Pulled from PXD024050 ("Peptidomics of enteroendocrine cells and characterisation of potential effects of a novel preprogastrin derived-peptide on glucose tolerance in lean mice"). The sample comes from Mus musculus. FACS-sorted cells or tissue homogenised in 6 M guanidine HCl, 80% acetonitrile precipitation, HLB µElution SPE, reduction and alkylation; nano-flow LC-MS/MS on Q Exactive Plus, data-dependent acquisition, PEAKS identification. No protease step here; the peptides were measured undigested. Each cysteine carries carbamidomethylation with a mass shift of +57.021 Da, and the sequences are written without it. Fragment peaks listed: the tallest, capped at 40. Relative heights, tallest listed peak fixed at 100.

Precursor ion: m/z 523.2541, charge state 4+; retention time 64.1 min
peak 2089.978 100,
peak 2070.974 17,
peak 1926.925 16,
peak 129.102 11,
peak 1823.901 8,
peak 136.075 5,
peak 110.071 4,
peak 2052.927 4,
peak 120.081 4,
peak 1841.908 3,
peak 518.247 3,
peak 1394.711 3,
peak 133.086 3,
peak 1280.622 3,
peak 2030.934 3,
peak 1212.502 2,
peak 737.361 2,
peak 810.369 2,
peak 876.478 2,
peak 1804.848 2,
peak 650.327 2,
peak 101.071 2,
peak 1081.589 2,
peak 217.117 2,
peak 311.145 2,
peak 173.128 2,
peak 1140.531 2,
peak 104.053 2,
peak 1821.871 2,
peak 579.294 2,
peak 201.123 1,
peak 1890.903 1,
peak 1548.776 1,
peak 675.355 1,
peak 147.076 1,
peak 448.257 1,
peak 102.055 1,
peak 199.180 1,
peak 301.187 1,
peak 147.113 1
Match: RRMFGGSGTSSRPSSNRSY, low
Labelled peaks: [(104.053, "imm M"), (120.081, "imm F"), (136.075, "imm Y"), (518.247, "y(9)-18^2"), (810.369, "y(7)"), (1140.531, "y(10)"), (1280.622, "b(12)"), (1804.848, "b(17)-17"), (1821.871, "b(17)"), (1890.903, "b(18)-18")]